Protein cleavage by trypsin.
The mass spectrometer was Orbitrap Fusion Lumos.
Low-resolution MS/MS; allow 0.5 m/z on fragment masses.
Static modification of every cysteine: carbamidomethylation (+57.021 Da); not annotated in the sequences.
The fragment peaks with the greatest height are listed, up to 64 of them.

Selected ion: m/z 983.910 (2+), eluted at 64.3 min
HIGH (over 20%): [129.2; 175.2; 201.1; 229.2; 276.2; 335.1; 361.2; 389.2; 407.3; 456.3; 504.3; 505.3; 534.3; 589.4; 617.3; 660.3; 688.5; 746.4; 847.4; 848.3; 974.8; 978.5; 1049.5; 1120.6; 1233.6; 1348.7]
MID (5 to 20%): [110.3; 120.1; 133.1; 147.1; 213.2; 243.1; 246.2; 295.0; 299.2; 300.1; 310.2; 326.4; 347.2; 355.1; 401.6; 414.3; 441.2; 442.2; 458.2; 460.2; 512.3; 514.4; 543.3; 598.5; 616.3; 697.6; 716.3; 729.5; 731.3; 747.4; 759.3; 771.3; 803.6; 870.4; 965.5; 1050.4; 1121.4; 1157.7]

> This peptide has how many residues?
Its length is 17 residues.

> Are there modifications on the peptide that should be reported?
No reportable modification.

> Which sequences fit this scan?
ETPMCDLAAMTPDQACR
Est. probability: 99%

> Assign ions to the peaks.
- 175.2: y1
- 213.2: b2-H2O
- 310.2: b3-H2O
- 335.1: y2
- 389.2: y3-NH3
- 441.2: b4-H2O
- 534.3: y4
- 617.3: y11++
- 716.3: b6-H2O
- 746.4: y6
- 747.4: y6 isotope
- 847.4: y7 or b7
- 974.8: p-H2O++
- 978.5: y8
- 1049.5: y9
- 1050.4: y9 isotope
- 1120.6: y10
- 1121.4: y10 isotope
- 1233.6: y11
- 1348.7: y12

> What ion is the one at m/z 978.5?
The peak at m/z 978.5 belongs to y8, i.e. the last 8 residues (MTPDQACR), charge 1+.

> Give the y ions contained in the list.
y1, y2, y4, y6, y8, y9, y10, y11 and y12.